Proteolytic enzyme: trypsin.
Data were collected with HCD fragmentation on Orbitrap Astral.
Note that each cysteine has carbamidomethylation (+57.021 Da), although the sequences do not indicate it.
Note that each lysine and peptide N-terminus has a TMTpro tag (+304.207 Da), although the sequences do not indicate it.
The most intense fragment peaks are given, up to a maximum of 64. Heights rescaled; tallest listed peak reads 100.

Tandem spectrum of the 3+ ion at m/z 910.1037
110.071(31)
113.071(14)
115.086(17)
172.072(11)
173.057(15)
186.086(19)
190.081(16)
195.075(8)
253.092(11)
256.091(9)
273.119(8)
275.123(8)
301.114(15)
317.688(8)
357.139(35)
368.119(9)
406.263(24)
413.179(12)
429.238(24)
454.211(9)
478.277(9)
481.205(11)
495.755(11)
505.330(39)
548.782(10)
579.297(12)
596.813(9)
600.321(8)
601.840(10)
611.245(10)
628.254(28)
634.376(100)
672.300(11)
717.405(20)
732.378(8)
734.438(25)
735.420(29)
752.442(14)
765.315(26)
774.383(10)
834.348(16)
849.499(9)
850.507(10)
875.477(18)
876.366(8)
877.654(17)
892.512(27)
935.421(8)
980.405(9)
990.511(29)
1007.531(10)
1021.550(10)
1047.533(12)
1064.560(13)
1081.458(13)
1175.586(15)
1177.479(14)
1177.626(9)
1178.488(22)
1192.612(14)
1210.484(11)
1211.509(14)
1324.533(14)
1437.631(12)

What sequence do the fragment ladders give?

The precursor, m/z 910.1037 with charge state 3+, has neutral mass 2727.289 Da.

In the y series, reading runs from the C-terminus and begins at water plus a proton (19.018):
y? 628.254: +609.236 = a gap, not read here
y? 765.315: +137.061 = H
y? 980.405: +215.090 = a gap consistent with N + T, or Q + S
y? 1081.458: +101.053 = T
y? 1210.484: +129.026 = E
y? 1324.533: +114.049 = N
y? 1437.631: +113.098 = L/I
Whole peptide (MH+) minus the last y ion: 1290.67 = a gap, not read here

b series (read from the N-terminus; start 1.007, a proton):
b1 406.263: +405.256 = T with the terminal +304.21
b2 505.330: +99.067 = V
b3 634.376: +129.046 = E
b4 735.420: +101.044 = T
b5 892.512: +157.092 = R(+0.98)
b6 1007.531: +115.019 = D
b7 1064.560: +57.029 = G
b8 1192.612: +128.052 = Q

Joining the ladders at b 1192.612 and y 1437.631: 99.06 = V

Putting the steps together: TVETR(+0.98)DGQVLNET(215.090 Da)H(609.236 Da). This is not a full sequence. Mass does not tell L from I, so L stands for either.

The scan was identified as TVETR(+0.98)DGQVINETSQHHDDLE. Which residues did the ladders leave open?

Gap 215.090 -> SQ (215.091)
Gap 609.236 -> HDDLE (609.239)
The whole peptide comes to 2727.291 Da, against 2727.289 measured.

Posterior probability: 0.90
Fragment assignments: immonium H (110.071), int(DG) (173.057), int(GQ) (186.086), int(HD) (253.092), int(R(+0.98)D) (273.119), int(HH) (275.123), int(DGQ) (301.114), int(HDD) (368.119), b1+ (406.263), int(HDDL) (481.205), b6-NH3++ (495.755), b2+ (505.330), b8++ (596.813), y5+ (628.254), b3+ (634.376), b4-H2O+ (717.405), b4+ (735.420), y6+ (765.315), b5-NH3+ (875.477), b5+ (892.512), y8+ (980.405), b6-NH3+ (990.511), b6+ (1007.531), b7-NH3+ (1047.533), b7+ (1064.560), y9+ (1081.458), b8-NH3+ (1175.586), b8+ (1192.612), y10+ (1210.484), y11+ (1324.533), y12+ (1437.631)